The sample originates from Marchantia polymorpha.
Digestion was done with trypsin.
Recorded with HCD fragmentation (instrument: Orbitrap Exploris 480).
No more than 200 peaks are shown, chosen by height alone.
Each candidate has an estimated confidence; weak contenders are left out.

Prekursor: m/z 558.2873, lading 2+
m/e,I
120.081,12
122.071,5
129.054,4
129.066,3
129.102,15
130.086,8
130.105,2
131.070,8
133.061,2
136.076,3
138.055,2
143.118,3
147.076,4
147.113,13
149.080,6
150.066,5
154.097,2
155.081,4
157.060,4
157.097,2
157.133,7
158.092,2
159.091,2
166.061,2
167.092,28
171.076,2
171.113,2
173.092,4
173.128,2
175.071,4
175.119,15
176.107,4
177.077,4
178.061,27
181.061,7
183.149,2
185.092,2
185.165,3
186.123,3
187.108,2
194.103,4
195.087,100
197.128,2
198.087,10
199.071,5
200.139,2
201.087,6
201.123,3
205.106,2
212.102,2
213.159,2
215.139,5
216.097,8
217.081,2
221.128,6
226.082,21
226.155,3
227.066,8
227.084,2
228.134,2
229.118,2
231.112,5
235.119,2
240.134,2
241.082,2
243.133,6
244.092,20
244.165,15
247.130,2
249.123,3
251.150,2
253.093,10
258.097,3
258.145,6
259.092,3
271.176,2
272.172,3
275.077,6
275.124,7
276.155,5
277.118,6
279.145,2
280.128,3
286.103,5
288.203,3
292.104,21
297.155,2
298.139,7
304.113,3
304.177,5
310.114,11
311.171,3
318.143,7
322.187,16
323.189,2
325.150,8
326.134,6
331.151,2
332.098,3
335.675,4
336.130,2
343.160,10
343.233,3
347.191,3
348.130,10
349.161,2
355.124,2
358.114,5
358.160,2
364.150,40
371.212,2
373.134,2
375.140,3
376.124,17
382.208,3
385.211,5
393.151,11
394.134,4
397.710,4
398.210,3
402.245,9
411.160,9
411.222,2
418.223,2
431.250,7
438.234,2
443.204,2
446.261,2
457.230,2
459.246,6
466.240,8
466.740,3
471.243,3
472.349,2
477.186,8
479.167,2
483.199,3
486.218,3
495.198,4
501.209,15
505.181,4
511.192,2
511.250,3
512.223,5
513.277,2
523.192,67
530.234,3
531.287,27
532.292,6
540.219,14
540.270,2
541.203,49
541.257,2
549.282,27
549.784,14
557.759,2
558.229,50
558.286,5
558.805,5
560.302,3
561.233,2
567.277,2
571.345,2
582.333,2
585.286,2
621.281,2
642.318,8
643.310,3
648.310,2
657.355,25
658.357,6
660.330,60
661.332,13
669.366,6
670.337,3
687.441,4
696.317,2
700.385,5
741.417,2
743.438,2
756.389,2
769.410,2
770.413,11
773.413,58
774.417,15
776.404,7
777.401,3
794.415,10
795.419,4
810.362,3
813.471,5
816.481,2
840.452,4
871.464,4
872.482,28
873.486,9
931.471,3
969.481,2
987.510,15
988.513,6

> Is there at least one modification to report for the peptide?
Negative.

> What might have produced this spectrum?
1. QDVLEENIR	confident, 99%

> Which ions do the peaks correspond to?
158.092	y1-NH3+
175.119	y1+
216.097	a2+
226.082	b2-H2O+
227.066	b2-NH3+
227.084	b2-H2O+ iso1
244.092	b2+
271.176	y2-NH3+
288.203	y2+
325.150	b3-H2O+
326.134	b3-NH3+
343.160	b3+
355.124	int EEN-H2O
373.134	int EEN
402.245	y3+
438.234	b4-H2O+
457.230	int DVLE
471.243	int VLEE
486.218	int LEEN
513.277	y4-H2O+
531.287	y4+
532.292	y4+ iso1
549.282	p-H2O++
549.784	p-H2O++ iso1
558.286	p++
567.277	b5-H2O+
585.286	b5+
642.318	y5-H2O+
643.310	y5-NH3+
660.330	y5+
661.332	y5+ iso1
696.317	b6-H2O+
756.389	y6-NH3+
773.413	y6+
774.417	y6+ iso1
810.362	b7-H2O+
872.482	y7+
873.486	y7+ iso1
987.510	y8+
988.513	y8+ iso1

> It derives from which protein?
AIR9-like A9 domain-containing protein (AXG93_1356s1290, A0A176WSX8), residues 624 to 632; the same sequence is also encoded elsewhere (other genes: 1).

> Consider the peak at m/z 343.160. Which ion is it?
The signal at m/z 343.160 is annotated b3+: the first 3 residues (QDV), charge 1+.

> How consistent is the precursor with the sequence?
Compared with the calculated m/z (558.2882), the error amounts to -1.6 ppm.

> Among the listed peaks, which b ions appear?
b2, b3 and b5.